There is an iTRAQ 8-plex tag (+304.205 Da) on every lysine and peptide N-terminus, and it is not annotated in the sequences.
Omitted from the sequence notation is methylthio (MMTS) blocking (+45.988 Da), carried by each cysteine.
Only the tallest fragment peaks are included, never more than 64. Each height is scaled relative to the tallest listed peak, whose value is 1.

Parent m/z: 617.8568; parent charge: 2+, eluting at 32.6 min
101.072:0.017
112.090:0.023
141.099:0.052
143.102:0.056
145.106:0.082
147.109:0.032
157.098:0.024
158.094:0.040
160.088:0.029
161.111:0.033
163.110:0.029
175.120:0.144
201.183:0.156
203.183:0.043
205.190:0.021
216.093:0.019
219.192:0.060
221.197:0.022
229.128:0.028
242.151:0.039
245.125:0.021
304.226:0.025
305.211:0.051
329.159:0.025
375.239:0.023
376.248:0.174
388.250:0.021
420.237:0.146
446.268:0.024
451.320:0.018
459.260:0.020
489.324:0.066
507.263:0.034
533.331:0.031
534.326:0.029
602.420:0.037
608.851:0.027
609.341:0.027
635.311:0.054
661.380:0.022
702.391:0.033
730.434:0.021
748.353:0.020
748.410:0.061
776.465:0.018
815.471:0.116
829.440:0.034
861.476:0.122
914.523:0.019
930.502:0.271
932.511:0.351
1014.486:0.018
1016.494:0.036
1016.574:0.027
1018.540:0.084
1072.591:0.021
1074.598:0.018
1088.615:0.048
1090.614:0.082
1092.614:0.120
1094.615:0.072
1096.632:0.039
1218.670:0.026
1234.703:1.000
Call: DLQQSIAR
Certainty: probable, 90%
Other candidates: none close
Modified residues: only the fixed ones
Elemental formula: C45[13C]7H91N16[15N]O17
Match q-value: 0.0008
From protein: Programmed cell death 6-interacting protein (PDCD6IP, Q8WUM4)
Location: 708-715
Organism: Homo sapiens
Order not shown by the fragments: S5-A7
Assignments:
| m/z | ion |
|---|---|
| 175.120 | y1 |
| 446.268 | y4 |
| 702.391 | y6 |
| 815.471 | y7 |
| 420.237 | b1 |
| 533.331 | b2 |
| 661.380 | b3 |
| 158.094 | y1-17 |
| 229.128 | y2-17 |
| 608.851 | prec-18^2 |
| 609.341 | prec-17^2 |
| 1234.703 | prec |
| 101.072 | immonium Q |
| 305.211 | intact tag |

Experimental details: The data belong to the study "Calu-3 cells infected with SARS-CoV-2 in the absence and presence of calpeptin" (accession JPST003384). The sample under study is from Homo sapiens. The sample: strain: Calu-3; material: cells. Digest: trypsin. Acquisition instrument: TripleTOF 5600.